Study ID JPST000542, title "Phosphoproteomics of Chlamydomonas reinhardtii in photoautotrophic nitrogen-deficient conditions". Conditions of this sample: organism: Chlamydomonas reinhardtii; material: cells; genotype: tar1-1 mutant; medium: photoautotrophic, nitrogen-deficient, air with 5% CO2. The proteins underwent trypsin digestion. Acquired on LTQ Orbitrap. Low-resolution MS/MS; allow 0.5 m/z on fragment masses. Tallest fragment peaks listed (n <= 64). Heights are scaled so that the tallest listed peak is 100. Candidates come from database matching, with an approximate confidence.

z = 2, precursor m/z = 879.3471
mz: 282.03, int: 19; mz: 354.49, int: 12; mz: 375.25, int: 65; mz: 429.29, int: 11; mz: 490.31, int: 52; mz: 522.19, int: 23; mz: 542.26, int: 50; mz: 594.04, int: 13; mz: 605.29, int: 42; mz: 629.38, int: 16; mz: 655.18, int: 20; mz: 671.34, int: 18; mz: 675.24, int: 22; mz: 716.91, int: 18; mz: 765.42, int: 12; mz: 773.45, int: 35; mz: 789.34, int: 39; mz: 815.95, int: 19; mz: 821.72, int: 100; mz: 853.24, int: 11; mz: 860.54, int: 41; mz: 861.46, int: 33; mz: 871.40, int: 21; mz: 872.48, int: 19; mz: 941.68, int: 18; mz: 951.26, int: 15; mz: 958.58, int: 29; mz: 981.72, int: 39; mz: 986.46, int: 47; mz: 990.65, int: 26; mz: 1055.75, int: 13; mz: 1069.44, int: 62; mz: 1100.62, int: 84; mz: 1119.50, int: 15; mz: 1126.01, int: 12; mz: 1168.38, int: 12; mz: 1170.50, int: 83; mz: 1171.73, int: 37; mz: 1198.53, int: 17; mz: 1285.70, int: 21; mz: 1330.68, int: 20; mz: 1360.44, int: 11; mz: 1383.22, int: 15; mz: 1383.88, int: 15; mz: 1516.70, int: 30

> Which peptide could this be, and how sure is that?
GGKGEIEEADS(+79.97)DDEAR
Reliability: high, 99%

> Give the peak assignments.
y3 (375.25), y4 (490.31), y5 (605.29), b5 (429.29), b6 (542.26), b7 (671.34), b9 (871.40), b10 (986.46), y7-H3PO4 (789.34), y12-H3PO4 (1360.44), y14-H3PO4++ (773.45), b12-H3PO4 (1170.50)

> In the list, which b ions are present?
b5, b6, b7, b9 and b10.

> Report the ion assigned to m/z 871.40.
It is b9 at m/z 871.40: the first 9 residues (GGKGEIEEA), charge 1+.

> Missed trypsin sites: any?
No cut occurred after K3, so the count is 1.